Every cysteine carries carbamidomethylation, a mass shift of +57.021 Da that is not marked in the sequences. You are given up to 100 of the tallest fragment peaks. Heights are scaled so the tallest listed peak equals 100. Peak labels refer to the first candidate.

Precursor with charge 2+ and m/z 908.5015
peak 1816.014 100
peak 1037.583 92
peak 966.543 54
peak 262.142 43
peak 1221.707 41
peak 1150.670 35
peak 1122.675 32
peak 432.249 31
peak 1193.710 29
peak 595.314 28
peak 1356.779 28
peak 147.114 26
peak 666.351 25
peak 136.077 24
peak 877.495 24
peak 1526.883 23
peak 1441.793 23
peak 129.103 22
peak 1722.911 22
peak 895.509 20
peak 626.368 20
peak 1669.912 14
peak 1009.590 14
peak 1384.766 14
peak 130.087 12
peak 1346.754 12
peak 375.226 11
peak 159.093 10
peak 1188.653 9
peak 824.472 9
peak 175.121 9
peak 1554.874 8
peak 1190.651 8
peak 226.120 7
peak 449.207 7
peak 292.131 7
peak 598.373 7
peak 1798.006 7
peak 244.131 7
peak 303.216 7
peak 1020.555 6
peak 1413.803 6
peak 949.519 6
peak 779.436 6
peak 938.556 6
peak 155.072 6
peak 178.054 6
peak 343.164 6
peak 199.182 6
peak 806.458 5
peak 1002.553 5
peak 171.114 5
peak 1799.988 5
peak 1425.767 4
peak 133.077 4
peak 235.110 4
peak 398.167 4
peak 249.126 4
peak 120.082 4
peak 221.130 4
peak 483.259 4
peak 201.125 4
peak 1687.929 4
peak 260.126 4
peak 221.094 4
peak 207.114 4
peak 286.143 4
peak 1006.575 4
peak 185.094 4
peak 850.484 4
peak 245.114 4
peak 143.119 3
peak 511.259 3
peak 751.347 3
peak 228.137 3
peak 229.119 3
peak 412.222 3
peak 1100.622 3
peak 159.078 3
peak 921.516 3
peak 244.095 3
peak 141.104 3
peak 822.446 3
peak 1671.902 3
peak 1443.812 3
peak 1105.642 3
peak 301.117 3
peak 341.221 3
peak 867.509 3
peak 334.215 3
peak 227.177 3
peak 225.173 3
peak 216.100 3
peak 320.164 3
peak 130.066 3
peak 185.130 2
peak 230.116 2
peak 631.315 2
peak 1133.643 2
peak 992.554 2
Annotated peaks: y1 (147.114) | y2 (262.142) | y3 (375.226) | y4 (432.249) | y5 (595.314) | y6 (666.351) | y7 (779.436) | y9 (921.516) | y10 (992.554) | y12 (1190.651) | b5 (626.368) | b7 (824.472) | b8 (895.509) | b9 (966.543) | b10 (1037.583) | b11 (1150.670) | b12 (1221.707) | b13 (1384.766) | b14 (1441.793) | b15 (1554.874) | b16 (1669.912) | y1-18 (129.103) | y1-17 (130.087) | y2-18 (244.131) | y2-17 (245.114) | b7-18 (806.458) | b8-18 (877.495) | b9-17 (949.519) | b10-17 (1020.555) | b11-17 (1133.643) | a5 (598.373) | a8 (867.509) | a9 (938.556) | a10 (1009.590) | a11 (1122.675) | a12 (1193.710) | a13 (1356.779) | a14 (1413.803) | a15 (1526.883) | p (1816.014) | int. GL-28 (143.119) | int. GL (171.114) | int. AI (185.130) | int. II-28 (199.182) | int. LD-28 (201.125) | int. AY-28 (207.114) | int. NE-28 (216.100) | int. YG (221.094) | int. II (227.177) | int. IN (228.137) | int. LD (229.119) | int. AY (235.110) | int. NE (244.095) | int. GLD (286.143) | int. AYG (292.131) | int. IIN (341.221) | int. PTAAA (412.222) | int. YGLD (449.207) | immonium Y (136.077)
Leading candidate: RIINEPTAAAIAYGLDK (prob. 0.99)
Molecular formula: C81H134N22O25
Intensity explained: 82%
Backbone bonds with an ion: 11 of 16
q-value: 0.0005

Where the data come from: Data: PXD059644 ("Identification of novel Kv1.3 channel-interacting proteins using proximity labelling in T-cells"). The origin of the sample is Homo sapiens. Proximity-labelling proteomics to find proteins interacting with the Kv1.3 potassium channel in Jurkat T cells. TurboID was fused to the N or C terminus of Kv1.3, or to a C-terminal fusion lacking the PDZ-binding motif, and stably expressed. Biotinylated proteins (streptavidin pull-down) and whole-cell proteomes were compared with untransduced control cells (n=3 per group). Sample details: strain: Jurkat clone E6-1; material: cells; medium: RPMI-1640 with 10% FBS. Proteins were cut into peptides with trypsin. The mass spectrometer used for acquisition was Q Exactive. The software merged each recognised isotope cluster into one peak at charge 1.